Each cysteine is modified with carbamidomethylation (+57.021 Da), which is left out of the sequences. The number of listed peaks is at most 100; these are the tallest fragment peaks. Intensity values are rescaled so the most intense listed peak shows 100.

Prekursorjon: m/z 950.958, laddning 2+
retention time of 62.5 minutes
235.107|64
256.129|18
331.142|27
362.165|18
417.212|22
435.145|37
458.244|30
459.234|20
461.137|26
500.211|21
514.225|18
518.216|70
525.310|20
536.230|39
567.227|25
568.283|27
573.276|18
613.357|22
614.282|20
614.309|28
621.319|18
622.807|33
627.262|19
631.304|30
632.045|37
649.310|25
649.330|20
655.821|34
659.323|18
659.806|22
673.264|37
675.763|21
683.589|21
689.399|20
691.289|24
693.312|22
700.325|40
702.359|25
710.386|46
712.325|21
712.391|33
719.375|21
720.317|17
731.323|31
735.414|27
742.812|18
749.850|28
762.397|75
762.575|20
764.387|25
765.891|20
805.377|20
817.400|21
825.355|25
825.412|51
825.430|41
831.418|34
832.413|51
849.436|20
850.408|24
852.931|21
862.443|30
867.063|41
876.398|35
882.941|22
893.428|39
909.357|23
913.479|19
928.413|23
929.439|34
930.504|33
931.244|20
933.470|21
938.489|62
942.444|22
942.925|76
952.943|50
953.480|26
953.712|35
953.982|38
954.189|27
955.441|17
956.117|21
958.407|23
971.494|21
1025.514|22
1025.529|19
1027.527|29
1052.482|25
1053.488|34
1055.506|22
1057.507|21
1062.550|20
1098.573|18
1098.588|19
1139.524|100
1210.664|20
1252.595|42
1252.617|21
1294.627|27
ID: DFVSSILSVQNQGESYK (90%)
Modifications: none
Molecular formula: C83H129N21O30
Calculated mass: 1899.9214 Da
Share of listed intensity explained: 22%
Bonds covered: 6 of 16
Neutral mass: 1899.901 Da
Peak identities: a2 235.11; b3 362.17; b5-H2O 518.22; b5 536.23; a6 621.32; b6-H2O 631.30; b6 649.31; y6-H2O 693.31; b7 762.40; y7 825.36; b8-H2O 831.42; b8 849.44; b9-H2O 930.50; precursor-NH3²⁺ 942.44; y9 1052.48; y10 1139.52; y11 1252.62
Likely interfering peptide: GLCSSWLASLDPGQGPVR, 2+, precursor 950.46. Ions: b3 331.14; y7 710.39; y8 825.41; y10 1025.53

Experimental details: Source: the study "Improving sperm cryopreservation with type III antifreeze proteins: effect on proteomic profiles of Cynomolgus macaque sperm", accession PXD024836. Experimental condition: organism: Macaca fascicularis; material: sperm. Digestion protease: trypsin. Instrument used: timsTOF Pro.